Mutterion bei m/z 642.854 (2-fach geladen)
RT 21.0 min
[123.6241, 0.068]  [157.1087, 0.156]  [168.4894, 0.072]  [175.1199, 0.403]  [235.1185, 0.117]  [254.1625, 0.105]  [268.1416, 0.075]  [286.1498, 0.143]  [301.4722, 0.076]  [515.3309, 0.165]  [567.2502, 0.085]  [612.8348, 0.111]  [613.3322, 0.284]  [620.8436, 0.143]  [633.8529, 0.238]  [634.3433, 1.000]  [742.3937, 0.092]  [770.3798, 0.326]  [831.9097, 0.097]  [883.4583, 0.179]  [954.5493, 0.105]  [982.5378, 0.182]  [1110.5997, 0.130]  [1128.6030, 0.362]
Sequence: RPTGTQELVQR, probability 99%
Mods: none; Calculated mass: 1283.6946 Da; Matched intensity: 72%; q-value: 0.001; Protein's organism: Salpingoeca rosetta
Matched peaks:
ion	m/z
y1-H2O	157.1087
y1	175.1199
b2	254.1625
y2-NH3	286.1498
y4	515.3309
p-H2O++	633.8529
p-NH3++	634.3433
b7	770.3798
b8	883.4583
b9	982.5378
b10	1110.5997
y10	1128.6030

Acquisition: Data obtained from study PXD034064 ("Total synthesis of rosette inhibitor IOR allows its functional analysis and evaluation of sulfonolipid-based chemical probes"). Cleaved with trypsin.